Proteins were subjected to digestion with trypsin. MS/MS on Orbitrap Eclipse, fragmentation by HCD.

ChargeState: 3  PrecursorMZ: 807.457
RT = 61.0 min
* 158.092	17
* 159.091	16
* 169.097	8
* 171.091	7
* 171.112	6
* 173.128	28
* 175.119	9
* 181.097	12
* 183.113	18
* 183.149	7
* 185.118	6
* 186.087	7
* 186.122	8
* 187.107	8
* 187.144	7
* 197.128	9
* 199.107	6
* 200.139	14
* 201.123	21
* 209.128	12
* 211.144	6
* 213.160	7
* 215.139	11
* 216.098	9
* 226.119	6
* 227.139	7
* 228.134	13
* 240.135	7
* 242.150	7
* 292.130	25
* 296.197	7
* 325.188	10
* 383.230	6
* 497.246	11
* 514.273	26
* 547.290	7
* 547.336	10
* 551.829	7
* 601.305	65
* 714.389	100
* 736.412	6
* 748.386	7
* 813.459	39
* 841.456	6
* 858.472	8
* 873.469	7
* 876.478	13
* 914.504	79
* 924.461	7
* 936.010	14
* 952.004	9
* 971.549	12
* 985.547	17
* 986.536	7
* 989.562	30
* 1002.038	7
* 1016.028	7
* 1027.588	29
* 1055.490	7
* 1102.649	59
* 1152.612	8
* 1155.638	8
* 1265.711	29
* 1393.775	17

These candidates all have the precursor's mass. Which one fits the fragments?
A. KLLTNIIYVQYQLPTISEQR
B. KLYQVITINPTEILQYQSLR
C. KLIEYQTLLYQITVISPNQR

C fits best. Matches (b and y ions) = 1 for A, 1 for B and 14 for C.

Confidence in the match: almost certain
Matched peaks: 714.39: y6+, 914.50: y8+, 601.31: y5+, 1102.65: b9+, 813.46: y7+, 989.56: b8+, 1027.59: y9+, 1265.71: b10+, 173.13: int TV-CO, 514.27: y4+, 292.13: int YQ, 201.12: int TV, 183.11: int TV-H2O, 1393.78: b11+, 158.09: y1-NH3+, 876.48: b7+, 971.55: b8-H2O+, 497.25: y4-NH3+, 215.14: int TL, 197.13: int TL-H2O, 175.12: y1+, 858.47: b7-H2O+, 1155.64: y10+, 551.83: b9++, 187.14: int TL-CO, 213.16: int VI, 242.15: int QI